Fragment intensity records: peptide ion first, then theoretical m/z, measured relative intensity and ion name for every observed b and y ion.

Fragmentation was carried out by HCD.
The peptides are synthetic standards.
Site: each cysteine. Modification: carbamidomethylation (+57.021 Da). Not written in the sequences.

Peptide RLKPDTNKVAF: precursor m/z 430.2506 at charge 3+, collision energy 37
166.086 100 y1
237.123 25 y2
248.174 6 b4++
270.192 25 b2
305.687 10 b5++
356.211 12 b6++
398.287 55 b3
413.233 8 b7++
464.287 2 y4
477.280 24 b8++
526.814 9 b9++
562.333 3 b10++
578.330 2 y5
610.367 16 b5
679.377 1 y6
711.415 6 b6
825.458 15 b7
953.553 2 b8

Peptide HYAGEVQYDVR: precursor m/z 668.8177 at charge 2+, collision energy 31
175.119 7 y1
274.187 69 y2
301.130 66 b2
372.167 7 b3
389.214 2 y3
429.188 2 b4
552.278 2 y4
558.231 6 b5
600.288 1 y10++
657.299 5 b6
680.336 6 y5
779.405 11 y6
785.358 3 b7
908.447 4 y7
948.421 2 b8
965.469 30 y8
1036.506 100 y9
1063.448 16 b9
1199.569 46 y10

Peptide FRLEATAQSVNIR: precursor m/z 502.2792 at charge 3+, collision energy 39
175.119 31 y1
273.655 3 b4++
288.203 12 y2
304.177 11 b2
359.698 4 b6++
395.216 2 b7++
402.246 42 y3
417.261 4 b3
501.314 33 y4
546.303 49 b4
588.346 100 y5
617.341 38 b5
716.405 40 y6
718.388 35 b6
787.442 12 y7
789.425 22 b7
917.484 3 b8

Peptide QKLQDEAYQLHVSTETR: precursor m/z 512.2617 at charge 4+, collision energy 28
175.119 5 y1
276.167 31 y2
307.169 4 b5++
370.245 7 b3
371.690 2 b6++
405.209 7 y3
407.209 2 b7++
411.879 10 y10+++
415.212 23 y7++
471.754 23 y8++
488.740 2 b8++
506.257 14 y4
535.783 29 y9++
593.289 52 y5
597.295 6 y15+++
613.330 7 b5
617.315 100 y10++
639.994 9 y16+++
652.833 87 y11++
692.357 46 y6
717.355 19 y12++
774.868 22 y13++
813.410 4 b7
829.416 37 y7
838.897 5 y14++
942.500 15 y8
1070.559 3 y9

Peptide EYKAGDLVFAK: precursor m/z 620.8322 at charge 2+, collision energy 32
147.113 43 y1
218.150 50 y2
275.137 2 b5++
293.113 5 b2
365.218 70 y3
421.208 3 b3
464.287 12 y4
474.779 66 y9++
492.245 15 b4
549.267 1 b5
556.311 19 y10++
577.371 22 y5
664.294 5 b6
692.398 8 y6
749.419 60 y7
777.378 6 b7
820.456 100 y8
876.446 7 b8
948.551 28 y9
1023.515 2 b9
1094.552 2 b10

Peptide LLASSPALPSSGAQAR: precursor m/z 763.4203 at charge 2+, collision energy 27
227.175 21 b2
298.213 12 b3
385.245 3 b4
387.199 2 y8++
443.741 2 y9++
472.277 6 b5
502.273 2 y5
527.786 22 y11++
569.329 1 b6
571.302 6 y12++
589.305 2 y6
640.366 4 b7
650.336 2 y14++
676.337 3 y7
706.878 1 y15++
753.451 5 b8
773.390 100 y8
886.474 11 y9
957.511 6 y10
1054.564 89 y11
1141.596 15 y12
1228.628 14 y13
1299.665 11 y14

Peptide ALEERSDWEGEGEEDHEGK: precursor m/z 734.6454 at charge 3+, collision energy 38
147.113 10 y1
185.128 27 b2
204.134 19 y2
314.171 3 b3
333.177 20 y3
450.688 10 y8++
470.236 47 y4
558.751 3 b9++
585.263 21 y5
587.262 2 b10++
599.315 7 b5
686.347 3 b6
714.305 22 y6
801.374 100 b7
843.348 11 y7
900.369 53 y8
944.883 3 y16++
987.453 43 b8
1009.404 8 y17++
1029.412 9 y9
1086.433 28 y10
1116.496 19 b9
1173.517 16 b10
1215.476 2 y11
1302.560 3 b11

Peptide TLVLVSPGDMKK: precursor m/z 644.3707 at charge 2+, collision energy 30
147.113 10 y1
215.139 100 b2
275.208 4 y2
314.207 72 b3
381.694 2 y7++
406.248 11 y3
427.292 26 b4
431.229 5 y8++
487.771 9 y9++
521.275 1 y4
526.360 6 b5
537.305 25 y10++
578.297 3 y5
593.847 4 y11++
613.392 1 b6
675.349 52 y6
762.381 96 y7
861.450 76 y8
974.534 79 y9
1073.602 48 y10

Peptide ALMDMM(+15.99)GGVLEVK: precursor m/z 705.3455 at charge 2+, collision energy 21
147.113 20 y1
185.128 31 b2
246.181 29 y2
316.169 10 b3
375.224 20 y3
431.196 14 b4
488.308 23 y4
490.251 7 y9++
547.765 3 y10++
562.236 8 b5
587.376 3 y5
613.285 100 y11++
644.398 7 y6
669.827 14 y12++
701.419 32 y7
709.272 9 b6
766.293 2 b7
848.455 26 y8
922.383 11 b9
979.495 19 y9
1035.467 13 b10
1094.522 45 y10
1164.510 14 b11
1225.562 29 y11
1263.578 10 b12

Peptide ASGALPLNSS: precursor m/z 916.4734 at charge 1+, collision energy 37
106.050 1 y1
159.076 9 b2
193.082 18 y2
216.098 97 b3
287.135 100 b4
307.125 45 y3
400.219 15 b5
420.209 13 y4
497.272 13 b6
517.262 90 y5
610.356 1 b7
630.346 6 y6